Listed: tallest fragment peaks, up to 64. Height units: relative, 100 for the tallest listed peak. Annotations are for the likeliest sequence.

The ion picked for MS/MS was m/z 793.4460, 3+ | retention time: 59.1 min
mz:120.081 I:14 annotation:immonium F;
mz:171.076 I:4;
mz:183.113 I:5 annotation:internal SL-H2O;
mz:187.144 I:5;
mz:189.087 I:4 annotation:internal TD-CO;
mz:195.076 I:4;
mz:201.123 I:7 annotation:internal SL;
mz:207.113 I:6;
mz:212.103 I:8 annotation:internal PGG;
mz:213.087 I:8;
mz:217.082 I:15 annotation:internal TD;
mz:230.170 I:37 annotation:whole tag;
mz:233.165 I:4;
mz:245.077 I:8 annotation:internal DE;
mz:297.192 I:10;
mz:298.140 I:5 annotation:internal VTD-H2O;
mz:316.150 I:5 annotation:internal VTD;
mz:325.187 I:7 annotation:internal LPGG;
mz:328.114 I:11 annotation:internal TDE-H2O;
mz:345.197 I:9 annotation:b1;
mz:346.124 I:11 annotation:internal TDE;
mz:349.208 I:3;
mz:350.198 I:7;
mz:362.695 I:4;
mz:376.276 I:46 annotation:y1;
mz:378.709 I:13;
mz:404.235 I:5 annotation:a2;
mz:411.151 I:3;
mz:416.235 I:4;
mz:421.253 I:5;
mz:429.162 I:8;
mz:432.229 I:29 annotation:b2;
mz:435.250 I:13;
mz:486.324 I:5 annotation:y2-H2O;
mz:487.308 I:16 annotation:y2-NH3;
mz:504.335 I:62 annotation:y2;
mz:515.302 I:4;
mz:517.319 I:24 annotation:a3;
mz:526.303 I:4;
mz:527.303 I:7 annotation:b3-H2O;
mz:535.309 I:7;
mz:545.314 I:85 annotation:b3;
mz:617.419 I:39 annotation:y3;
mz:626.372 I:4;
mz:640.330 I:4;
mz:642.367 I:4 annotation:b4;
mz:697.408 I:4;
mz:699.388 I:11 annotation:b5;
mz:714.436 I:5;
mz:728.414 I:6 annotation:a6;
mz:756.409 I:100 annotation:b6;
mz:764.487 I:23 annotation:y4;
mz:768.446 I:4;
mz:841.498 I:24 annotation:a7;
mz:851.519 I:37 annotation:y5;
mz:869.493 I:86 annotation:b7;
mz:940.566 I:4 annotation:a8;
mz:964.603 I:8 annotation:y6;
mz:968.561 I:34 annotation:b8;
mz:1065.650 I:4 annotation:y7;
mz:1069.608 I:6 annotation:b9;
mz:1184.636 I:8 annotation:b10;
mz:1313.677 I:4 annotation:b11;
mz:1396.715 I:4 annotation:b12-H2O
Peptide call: [TMT6plex]-DSLPGGIVTDETLSFIQK[TMT6plex]
Match confidence: high, 99%
Modifications: a TMT 6/10/11-plex tag on the N-terminus and a TMT 6/10/11-plex tag on K18 | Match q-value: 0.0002 | Protein match: Interleukin-1 receptor accessory protein (Il1rap, F1M9B9) | Position in protein: 443-460 | Observed mass: 2377.316 Da

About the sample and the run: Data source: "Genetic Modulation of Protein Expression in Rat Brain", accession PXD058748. Source organism: Rattus norvegicus. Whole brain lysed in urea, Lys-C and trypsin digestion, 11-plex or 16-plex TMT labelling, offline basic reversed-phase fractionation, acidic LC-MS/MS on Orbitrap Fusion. The sample: material: whole brain. The peptides come from proteins digested with trypsin. Tandem mass spectra were obtained on Orbitrap Fusion by means of HCD fragmentation.